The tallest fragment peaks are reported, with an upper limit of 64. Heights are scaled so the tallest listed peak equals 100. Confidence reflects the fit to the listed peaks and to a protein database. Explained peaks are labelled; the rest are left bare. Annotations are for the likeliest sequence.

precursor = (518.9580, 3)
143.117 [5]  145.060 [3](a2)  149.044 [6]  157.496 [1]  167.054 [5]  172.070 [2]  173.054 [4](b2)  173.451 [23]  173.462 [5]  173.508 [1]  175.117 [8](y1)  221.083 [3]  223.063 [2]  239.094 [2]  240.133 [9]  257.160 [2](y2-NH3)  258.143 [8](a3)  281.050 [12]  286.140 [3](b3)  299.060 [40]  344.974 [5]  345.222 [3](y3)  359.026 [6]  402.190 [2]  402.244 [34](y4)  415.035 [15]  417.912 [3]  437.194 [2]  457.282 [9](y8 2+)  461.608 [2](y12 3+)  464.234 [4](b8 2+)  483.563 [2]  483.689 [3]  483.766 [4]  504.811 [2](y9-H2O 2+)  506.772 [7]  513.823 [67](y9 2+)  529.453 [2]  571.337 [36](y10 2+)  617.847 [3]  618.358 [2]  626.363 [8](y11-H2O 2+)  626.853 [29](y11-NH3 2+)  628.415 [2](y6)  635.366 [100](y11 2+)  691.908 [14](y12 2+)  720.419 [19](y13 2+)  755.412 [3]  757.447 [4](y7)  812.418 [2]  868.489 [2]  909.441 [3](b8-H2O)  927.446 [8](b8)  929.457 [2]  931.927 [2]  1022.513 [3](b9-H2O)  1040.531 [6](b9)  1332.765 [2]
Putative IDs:
#1 N(deam)GIQDIRELIGAVR [0.99]
PTMs: deamidation on N1 | Molecular formula: C66H115N21O22 | Monoisotopic mass: 1553.8526 Da | Error: -0.2 ppm | Explained intensity: 67% | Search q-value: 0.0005 | Taxon: [Clostridium] asparagiforme | Observed mass: 1553.852 Da | Residues the ladder does not order: A12-V13

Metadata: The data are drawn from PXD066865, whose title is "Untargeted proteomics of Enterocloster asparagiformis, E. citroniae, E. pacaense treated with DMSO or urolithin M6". Experimental condition: material: cell lysate; treatment: vehicle (DMSO); time: 4 h. Proteins were cut into peptides with trypsin. Instrument of acquisition: Orbitrap Fusion.